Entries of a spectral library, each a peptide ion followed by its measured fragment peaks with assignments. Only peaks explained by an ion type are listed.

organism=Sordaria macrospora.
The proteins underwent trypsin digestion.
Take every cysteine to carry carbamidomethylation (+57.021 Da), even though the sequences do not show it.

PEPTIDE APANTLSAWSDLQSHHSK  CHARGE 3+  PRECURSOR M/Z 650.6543
1861.894:22 [y17-NH3]
1382.629:9 [y12]
1224.564:25 [y10]
1038.499:100 [y9]
1020.486:10 [y9-H2O]
951.475:33 [y8]
882.920:16 [y16-NH3 2+]
855.901:8 [y15 2+]
836.426:34 [y7]
726.385:8 [b8]
723.351:34 [y6]
709.352:10 [b8-NH3]
706.331:15 [y6-NH3]
638.318:9 [b7-NH3]
637.327:9 [b7-H2O]
595.292:64 [y5]
508.265:20 [y4]
371.204:41 [y3]
287.134:9 [internal-ANT]
283.140:28 [internal-PAN]
240.133:15 [b3]
234.145:28 [y2]
216.097:8 [internal-NT]
169.097:81 [b2]
159.091:88 [immonium W]
141.100:80 [a2]
Chance of being right: 0.99

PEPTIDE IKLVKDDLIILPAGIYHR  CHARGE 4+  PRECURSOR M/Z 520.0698
1264.819:2 [b11]
1151.743:12 [b10]
1038.661:25 [b9]
1010.660:7 [a9]
926.520:4 [y8]
925.575:9 [b8]
897.581:3 [a8]
813.438:100 [y7]
812.488:5 [b7]
716.385:21 [y6]
645.346:31 [y5]
588.326:2 [y4]
475.242:21 [y3]
472.241:2 [internal-KDDL]
454.338:3 [b4]
339.203:1 [internal-LPAG]
323.176:2 [y5 2+]
312.178:3 [y2]
242.186:4 [b2]
238.126:1 [y3 2+]
227.176:6 [internal-LI]
226.119:6 [internal-PAG]
199.180:9 [internal-LI-CO]
175.119:7 [y1]
169.097:4 [internal-PA]
Chance of being right: 0.99